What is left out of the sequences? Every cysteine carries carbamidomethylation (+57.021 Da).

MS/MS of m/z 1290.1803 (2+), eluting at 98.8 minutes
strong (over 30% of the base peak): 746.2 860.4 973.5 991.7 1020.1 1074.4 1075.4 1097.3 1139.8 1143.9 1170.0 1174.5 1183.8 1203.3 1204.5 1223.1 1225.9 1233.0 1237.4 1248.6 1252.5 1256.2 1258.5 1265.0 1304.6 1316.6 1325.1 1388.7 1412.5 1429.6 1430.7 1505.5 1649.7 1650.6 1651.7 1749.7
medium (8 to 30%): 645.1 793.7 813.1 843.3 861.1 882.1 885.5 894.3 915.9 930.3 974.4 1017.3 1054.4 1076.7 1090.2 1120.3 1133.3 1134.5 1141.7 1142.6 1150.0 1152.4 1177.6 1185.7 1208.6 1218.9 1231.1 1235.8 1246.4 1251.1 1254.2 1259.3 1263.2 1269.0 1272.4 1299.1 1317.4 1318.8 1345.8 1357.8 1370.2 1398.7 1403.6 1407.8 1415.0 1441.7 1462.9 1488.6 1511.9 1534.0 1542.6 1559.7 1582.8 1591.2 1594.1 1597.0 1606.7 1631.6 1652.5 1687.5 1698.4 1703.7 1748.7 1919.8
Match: TTCVQAGLVGYLLETLNTGTALGAR (good, 90%)
Modifications: only the fixed ones | Monoisotopic mass: 2578.3425 Da | Precursor mass error: +1.4 ppm | Cleavages seen: 9 of 24 | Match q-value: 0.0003 | Residues whose order the peaks leave open: T1-L8, G10-Y11, L13-E14, G19-R25
What each peak is: 645.1 is y7+; 746.2 is y8+; 843.3 is y9-NH3+; 860.4 is y9+; 930.3 is b9+; 973.5 is y10+; 974.4 is y10+ isotope; 1074.4 is y11+; 1316.6 is y13+; 1317.4 is y13+ isotope; 1429.6 is y14+; 1430.7 is y14+ isotope; 1488.6 is b14-NH3+; 1505.5 is b14+; 1606.7 is b15+; 1649.7 is y16+; 1650.6 is y16+ isotope; 1748.7 is y17+

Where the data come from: Enzyme used for proteolysis: trypsin. Ion dissociation was performed by CID. MS2 resolution: low (0.5 m/z tolerance).